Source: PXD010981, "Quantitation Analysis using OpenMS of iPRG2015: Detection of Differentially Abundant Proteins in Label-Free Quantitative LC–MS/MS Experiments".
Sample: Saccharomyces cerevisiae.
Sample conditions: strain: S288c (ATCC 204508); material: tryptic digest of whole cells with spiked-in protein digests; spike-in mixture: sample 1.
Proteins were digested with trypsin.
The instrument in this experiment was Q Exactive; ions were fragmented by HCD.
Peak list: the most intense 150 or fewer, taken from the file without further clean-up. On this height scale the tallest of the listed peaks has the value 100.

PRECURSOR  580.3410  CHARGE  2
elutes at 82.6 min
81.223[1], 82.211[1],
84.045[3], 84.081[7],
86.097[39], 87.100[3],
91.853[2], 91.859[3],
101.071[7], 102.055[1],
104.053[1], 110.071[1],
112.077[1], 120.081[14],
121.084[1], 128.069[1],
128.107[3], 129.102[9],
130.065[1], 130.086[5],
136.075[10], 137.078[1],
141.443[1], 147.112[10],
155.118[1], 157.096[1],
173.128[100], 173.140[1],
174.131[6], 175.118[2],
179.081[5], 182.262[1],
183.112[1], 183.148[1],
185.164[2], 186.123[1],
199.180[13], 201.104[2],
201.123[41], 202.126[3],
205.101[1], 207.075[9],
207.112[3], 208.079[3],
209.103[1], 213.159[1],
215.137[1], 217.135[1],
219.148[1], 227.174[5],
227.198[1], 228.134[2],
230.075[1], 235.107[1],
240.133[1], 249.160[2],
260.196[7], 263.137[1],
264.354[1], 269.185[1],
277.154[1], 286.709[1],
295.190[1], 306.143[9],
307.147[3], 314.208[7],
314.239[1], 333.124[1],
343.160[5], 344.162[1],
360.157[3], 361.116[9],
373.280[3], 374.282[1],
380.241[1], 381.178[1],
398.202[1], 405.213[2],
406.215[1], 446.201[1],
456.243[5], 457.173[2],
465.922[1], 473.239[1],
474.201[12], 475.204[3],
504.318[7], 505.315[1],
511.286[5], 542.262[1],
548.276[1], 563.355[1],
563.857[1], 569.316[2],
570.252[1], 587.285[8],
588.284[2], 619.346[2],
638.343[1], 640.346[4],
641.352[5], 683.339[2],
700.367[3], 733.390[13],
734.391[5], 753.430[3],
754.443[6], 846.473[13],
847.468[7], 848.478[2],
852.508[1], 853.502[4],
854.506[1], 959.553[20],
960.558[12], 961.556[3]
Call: TVLLNDMIIK - 99%
Calculated mass: 1158.6682 Da
Share of listed intensity explained: 68%
From protein: RNA exonuclease 1 (RNH70, P53331)
Protein positions: 403-412
Species: Saccharomyces cerevisiae
Observed mass: 1158.667 Da
Residues whose order the peaks leave open: T1-V2
Assignments: 84.081 is immonium K-NH3, 86.097 is immonium L/I, 87.100 is immonium L/I 13C, 104.053 is immonium M, 129.102 is y1-H2O, 130.086 is y1-NH3, 147.112 is y1, 173.128 is a2, 174.131 is a2 13C, 183.112 is b2-H2O, 185.164 is internal VL-CO, 199.180 is internal LL-CO, 201.123 is b2, 202.126 is b2 13C, 213.159 is internal VL, 227.174 is internal LL, 228.134 is internal LN, 230.075 is internal ND, 260.196 is y2, 314.208 is b3, 343.160 is internal LND, 344.162 is internal LND 13C, 360.157 is internal DMI, 361.116 is internal NDM, 373.280 is y3, 374.282 is y3 13C, 456.243 is internal LLND, 473.239 is internal DMII, 474.201 is internal LNDM, 475.204 is internal LNDM 13C, 504.318 is y4, 619.346 is y5, 638.343 is b6-H2O, 733.390 is y6, 734.391 is y6 13C, 846.473 is y7, 959.553 is y8, 960.558 is y8 13C, 961.556 is y8 13C2